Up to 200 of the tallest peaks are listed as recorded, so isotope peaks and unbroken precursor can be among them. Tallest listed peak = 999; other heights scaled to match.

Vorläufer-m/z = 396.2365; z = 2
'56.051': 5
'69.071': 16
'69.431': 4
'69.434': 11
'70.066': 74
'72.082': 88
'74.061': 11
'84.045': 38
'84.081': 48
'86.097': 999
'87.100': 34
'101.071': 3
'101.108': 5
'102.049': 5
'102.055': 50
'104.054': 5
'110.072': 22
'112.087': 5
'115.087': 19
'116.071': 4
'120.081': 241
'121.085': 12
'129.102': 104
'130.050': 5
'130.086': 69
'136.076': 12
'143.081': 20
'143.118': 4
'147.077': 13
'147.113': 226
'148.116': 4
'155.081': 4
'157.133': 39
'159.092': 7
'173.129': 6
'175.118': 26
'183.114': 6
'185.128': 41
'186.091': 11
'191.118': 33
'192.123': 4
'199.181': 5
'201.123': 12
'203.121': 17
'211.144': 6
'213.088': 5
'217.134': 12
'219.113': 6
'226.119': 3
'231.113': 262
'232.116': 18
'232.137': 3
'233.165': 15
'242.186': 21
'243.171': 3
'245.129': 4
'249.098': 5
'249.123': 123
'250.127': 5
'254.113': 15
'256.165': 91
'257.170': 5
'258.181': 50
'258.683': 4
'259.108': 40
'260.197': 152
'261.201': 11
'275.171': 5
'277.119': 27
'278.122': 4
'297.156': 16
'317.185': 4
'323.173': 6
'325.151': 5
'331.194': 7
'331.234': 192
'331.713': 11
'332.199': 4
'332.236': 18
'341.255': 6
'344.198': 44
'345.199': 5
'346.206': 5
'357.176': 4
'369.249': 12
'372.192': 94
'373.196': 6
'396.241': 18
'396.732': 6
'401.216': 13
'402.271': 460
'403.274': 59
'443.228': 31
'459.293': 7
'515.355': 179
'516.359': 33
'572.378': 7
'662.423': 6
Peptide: EFIAALK (99%)
Mods: none
Error: -0.6 ppm
Backbone bonds with an ion: 6 of 6
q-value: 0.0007
Observed mass: 790.458 Da
Ions assigned: 84.045 [immonium E-H2O], 84.081 [immonium K-NH3], 86.097 [immonium L/I], 87.100 [immonium L/I isotope], 101.108 [immonium K], 102.055 [a(1)+], 115.087 [int(AA-CO)], 120.081 [immonium F], 121.085 [immonium F isotope], 129.102 [y(1)-H2O+], 130.086 [y(1)-NH3+], 143.081 [int(AA)], 147.113 [y(1)+], 148.116 [y(1)+ isotope], 157.133 [int(IA-CO)], 185.128 [int(IA)], 242.186 [y(2)-H2O+], 243.171 [y(2)-NH3+], 249.123 [a(2)+], 250.127 [a(2)+ isotope], 256.165 [int(IAA)], 257.170 [int(IAA) isotope], 258.181 [y(5)++], 258.683 [y(5)++ isotope], 259.108 [b(2)-H2O+], 260.197 [y(2)+], 261.201 [y(2)+ isotope], 277.119 [b(2)+], 278.122 [b(2)+ isotope], 331.234 [y(3)+], 331.713 [y(6)++], 332.199 [int(FIA)], 332.236 [y(3)+ isotope], 369.249 [int(IAAL)], 372.192 [b(3)-H2O+], 373.196 [b(3)-H2O+ isotope], 402.271 [y(4)+], 403.274 [y(4)+ isotope], 443.228 [b(4)-H2O+], 515.355 [y(5)+], 516.359 [y(5)+ isotope], 662.423 [y(6)+]

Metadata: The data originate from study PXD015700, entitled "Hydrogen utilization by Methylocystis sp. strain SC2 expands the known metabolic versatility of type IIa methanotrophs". Species sampled: Methylocystis hydrogenophila. Sample details: strain: SC2; material: cells. Protease for the digest: trypsin. Mass spectrometer: Q Exactive.